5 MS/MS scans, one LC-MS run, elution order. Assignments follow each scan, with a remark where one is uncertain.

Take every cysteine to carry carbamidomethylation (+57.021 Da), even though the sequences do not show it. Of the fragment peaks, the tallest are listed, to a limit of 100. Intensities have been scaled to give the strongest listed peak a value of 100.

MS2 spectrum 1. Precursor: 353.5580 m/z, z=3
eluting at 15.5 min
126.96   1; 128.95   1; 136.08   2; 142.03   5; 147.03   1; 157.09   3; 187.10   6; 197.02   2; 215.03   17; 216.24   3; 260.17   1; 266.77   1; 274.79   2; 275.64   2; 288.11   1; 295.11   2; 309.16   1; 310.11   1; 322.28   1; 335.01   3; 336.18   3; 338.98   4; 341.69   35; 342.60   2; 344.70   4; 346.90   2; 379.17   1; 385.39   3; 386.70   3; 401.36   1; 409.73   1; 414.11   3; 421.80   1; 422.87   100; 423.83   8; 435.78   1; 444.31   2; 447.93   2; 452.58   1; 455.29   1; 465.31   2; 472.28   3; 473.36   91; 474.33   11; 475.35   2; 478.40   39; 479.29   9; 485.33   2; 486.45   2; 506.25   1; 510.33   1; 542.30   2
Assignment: ITSDRLLIK [95%]
Chemical formula: C47H87N13O14
Matched intensity: 52%
Precursor neutral mass: 1057.652 Da
Residues whose order the peaks leave open: S3-K9
Explained peaks: b2 or y5^3 = 215.03; y7^2 = 422.87; y8^2 = 473.36

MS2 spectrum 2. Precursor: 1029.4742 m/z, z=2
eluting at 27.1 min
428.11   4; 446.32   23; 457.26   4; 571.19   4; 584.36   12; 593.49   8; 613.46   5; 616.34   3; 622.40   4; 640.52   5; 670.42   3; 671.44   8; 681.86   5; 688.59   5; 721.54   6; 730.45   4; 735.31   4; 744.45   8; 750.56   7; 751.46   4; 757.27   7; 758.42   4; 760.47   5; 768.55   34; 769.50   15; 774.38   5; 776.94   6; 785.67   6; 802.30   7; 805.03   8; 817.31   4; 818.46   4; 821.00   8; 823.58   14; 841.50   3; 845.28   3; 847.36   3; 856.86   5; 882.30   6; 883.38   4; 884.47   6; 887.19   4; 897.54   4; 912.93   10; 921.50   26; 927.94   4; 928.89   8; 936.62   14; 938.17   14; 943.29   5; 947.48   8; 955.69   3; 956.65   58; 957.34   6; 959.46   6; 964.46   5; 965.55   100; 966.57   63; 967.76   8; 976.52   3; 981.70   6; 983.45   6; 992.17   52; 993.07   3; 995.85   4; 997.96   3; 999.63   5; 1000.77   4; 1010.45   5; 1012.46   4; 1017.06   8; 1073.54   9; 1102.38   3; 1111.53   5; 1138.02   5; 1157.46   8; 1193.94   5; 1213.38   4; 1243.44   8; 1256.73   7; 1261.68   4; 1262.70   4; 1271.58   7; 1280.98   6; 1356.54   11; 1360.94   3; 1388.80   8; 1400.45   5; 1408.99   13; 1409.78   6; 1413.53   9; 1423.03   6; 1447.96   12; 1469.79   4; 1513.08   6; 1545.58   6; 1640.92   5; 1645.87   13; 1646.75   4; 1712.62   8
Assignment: no reliable match
Precursor neutral mass: 2056.934 Da

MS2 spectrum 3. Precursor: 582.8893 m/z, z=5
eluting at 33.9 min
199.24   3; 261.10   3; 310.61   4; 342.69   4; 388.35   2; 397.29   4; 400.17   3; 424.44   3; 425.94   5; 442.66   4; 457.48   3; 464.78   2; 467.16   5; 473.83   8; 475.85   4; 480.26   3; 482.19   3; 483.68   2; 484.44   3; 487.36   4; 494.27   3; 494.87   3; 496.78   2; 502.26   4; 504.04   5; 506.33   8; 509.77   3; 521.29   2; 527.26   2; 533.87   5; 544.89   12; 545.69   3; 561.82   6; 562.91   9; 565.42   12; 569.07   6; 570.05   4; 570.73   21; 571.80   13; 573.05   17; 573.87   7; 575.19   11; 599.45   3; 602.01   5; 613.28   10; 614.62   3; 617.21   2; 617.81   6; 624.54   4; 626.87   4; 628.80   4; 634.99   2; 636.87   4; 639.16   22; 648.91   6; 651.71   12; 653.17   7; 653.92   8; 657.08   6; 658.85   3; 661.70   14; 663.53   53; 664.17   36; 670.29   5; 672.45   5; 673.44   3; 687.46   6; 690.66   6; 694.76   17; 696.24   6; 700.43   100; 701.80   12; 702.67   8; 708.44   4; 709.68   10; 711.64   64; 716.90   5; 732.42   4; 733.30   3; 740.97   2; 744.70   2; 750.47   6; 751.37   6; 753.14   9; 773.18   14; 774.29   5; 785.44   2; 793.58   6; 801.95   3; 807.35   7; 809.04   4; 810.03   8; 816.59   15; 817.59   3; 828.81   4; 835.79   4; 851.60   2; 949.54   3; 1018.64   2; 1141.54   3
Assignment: unassigned
Precursor neutral mass: 2909.410 Da

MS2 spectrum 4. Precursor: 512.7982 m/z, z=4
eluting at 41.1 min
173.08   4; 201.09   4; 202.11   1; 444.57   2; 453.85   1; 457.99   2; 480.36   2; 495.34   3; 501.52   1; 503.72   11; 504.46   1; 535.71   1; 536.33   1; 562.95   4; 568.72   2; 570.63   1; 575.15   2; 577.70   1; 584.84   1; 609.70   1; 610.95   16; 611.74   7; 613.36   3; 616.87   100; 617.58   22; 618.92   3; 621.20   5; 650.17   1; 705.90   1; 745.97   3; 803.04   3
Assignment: no reliable match
Precursor neutral mass: 2047.164 Da

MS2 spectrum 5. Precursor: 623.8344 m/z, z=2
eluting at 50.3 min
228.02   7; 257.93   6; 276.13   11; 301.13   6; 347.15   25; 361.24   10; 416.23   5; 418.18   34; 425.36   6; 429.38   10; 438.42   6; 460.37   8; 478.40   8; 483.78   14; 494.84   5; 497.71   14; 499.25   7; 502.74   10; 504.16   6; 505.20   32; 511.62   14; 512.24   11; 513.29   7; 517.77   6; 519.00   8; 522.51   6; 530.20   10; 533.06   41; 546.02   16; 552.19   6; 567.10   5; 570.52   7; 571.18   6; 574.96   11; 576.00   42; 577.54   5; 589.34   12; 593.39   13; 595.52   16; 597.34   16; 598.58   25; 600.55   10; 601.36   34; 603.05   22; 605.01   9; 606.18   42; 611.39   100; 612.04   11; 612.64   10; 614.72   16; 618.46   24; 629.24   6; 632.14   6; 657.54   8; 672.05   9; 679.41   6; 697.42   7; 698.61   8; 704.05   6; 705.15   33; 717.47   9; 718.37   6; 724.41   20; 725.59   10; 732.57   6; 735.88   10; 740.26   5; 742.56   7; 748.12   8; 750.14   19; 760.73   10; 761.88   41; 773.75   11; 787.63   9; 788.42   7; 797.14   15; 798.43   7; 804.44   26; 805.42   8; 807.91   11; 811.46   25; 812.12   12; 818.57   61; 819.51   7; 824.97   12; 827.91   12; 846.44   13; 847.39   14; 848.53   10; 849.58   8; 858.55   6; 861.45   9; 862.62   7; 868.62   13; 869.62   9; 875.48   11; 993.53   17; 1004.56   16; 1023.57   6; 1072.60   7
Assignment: ELWTVLSGWR [99%]
Chemical formula: C59H87N15O15
Matched intensity: 30%
Precursor neutral mass: 1245.654 Da
Residues whose order the peaks leave open: E1-L2
Explained peaks: y2 = 361.24; y3 = 418.18; b3 = 429.38; y8^2 = 502.74; y4 = 505.20; b4-H2O = 512.24; b4 = 530.20; b5-H2O = 611.39; precursor-H2O^2 = 614.72; y5 = 618.46; b5 = 629.24; y6 = 717.47; b6-H2O = 724.41; b6-H2O isotope = 725.59; b6 = 742.56; b7-H2O = 811.46; y7 = 818.57; y7 isotope = 819.51; y8 = 1004.56; b9 = 1072.60

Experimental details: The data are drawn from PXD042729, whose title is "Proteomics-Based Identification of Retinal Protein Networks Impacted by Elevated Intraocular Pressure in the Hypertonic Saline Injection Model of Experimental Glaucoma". Organism of origin: Rattus norvegicus. Sample conditions: strain: Brown Norway; material: retina; health: ocular hypertension; treatment: hypertonic saline episcleral vein injection; time: 3 weeks after ocular hypertension. Digestion protease: trypsin. Run on LTQ Orbitrap Velos. Fragment tolerance: 0.5 m/z.